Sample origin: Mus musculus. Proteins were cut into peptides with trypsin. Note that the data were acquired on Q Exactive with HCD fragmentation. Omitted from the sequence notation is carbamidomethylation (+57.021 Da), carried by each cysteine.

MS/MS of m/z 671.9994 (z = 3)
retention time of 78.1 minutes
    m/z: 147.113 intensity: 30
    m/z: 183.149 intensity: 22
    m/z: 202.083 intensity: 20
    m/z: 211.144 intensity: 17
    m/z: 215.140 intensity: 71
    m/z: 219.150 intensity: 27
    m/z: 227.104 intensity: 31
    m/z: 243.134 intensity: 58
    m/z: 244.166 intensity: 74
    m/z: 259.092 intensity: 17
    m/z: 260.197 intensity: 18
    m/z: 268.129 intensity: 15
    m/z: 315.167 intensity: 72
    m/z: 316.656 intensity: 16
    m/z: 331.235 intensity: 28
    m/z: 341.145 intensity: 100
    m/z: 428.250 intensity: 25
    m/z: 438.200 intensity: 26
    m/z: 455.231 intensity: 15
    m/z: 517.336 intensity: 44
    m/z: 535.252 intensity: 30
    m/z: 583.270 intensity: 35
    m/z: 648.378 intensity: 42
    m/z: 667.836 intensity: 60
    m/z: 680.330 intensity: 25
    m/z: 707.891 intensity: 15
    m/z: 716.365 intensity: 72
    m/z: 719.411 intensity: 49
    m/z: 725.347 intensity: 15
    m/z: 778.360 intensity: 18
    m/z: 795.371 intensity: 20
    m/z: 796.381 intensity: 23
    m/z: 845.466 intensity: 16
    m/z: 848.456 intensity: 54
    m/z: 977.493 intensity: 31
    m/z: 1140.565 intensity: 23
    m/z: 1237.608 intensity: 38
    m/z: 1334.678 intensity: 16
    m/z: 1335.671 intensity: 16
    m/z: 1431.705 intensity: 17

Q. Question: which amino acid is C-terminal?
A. Lysine, i.e. K.

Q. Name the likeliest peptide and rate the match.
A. LEPENPPPYEEAMSVALK
Match confidence: high

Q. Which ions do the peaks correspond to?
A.
- 341.145: int PEN
- 716.365: y13^2
- 215.140: a2
- 667.836: y12^2
- 243.134: b2
- 848.456: y8
- 719.411: y7
- 517.336: y5
- 648.378: y6
- 1237.608: y11
- 583.270: b5
- 227.104: int EP
- 977.493: y9
- 535.252: int PENPP
- 147.113: y1
- 331.235: y3
- 438.200: int PENP
- 680.330: b6
- 1140.565: y10
- 260.197: y2
- 1431.705: y13
- 259.092: int EE
- 1335.671: y12 13C
- 1334.678: y12
- 455.231: int PPPY

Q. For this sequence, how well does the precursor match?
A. theoretical_mz=671.9994; error=-0.1 ppm.

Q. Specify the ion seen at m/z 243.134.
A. m/z 243.134 is due to b2, that is, the first 2 residues (LE), charge 1+.

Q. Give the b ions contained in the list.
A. b2, b5 and b6.

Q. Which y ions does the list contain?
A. y1, y2, y3, y5, y6, y7, y8, y9, y10, y11, y12 and y13.